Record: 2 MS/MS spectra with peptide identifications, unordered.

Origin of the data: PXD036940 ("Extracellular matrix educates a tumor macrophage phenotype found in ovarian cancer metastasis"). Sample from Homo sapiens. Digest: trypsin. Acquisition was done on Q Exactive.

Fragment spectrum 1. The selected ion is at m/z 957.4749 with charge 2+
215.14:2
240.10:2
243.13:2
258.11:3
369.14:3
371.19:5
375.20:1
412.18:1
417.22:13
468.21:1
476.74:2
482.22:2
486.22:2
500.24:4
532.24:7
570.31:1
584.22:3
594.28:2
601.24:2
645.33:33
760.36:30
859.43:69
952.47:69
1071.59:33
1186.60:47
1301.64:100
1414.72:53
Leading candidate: LQ(+0.98)QELDDLVVDLDNQR
Confidence: 98%
Bonds covered: 11 of 15; Protein match: Myosin-11 (MYH11, P35749)
Ion assignments:
215.14:2 "a_2"
240.10:2 "none"
243.13:2 "b_2"
258.11:3 "internal Q(+0.98)Q"
369.14:3 "none"
371.19:5 "b_3"
375.20:1 "none"
412.18:1 "none"
417.22:13 "y_3"
468.21:1 "none"
476.74:2 "none"
482.22:2 "b_4-H2O"
486.22:2 "internal QELD"
500.24:4 "b_4"
532.24:7 "y_4"
570.31:1 "none"
584.22:3 "none"
594.28:2 "none"
601.24:2 "none"
645.33:33 "y_5"
760.36:30 "y_6"
859.43:69 "y_7"
952.47:69 "none"
1071.59:33 "y_9"
1186.60:47 "y_10"
1301.64:100 "y_11"
1414.72:53 "y_12"

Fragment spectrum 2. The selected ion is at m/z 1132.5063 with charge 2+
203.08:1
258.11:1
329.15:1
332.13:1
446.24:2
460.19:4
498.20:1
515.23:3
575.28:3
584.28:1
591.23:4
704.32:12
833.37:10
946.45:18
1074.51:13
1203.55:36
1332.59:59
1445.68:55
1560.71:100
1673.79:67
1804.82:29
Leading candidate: MAQ(+0.98)QMLDLEEQLEEEEAAR
Confidence: 95%
Bonds covered: 14 of 18; Protein match: Myosin-11 (MYH11, P35749)
Ion assignments:
203.08:1 "b_2"
258.11:1 "internal Q(+0.98)Q"
329.15:1 "internal AQ(+0.98)Q"
332.13:1 "b_3"
446.24:2 "y_4"
460.19:4 "b_4"
498.20:1 "none"
515.23:3 "none"
575.28:3 "y_5"
584.28:1 "none"
591.23:4 "b_5"
704.32:12 "b_6"
833.37:10 "y_7"
946.45:18 "y_8"
1074.51:13 "y_9"
1203.55:36 "y_10"
1332.59:59 "y_11"
1445.68:55 "y_12"
1560.71:100 "b_13"
1673.79:67 "y_14"
1804.82:29 "y_15"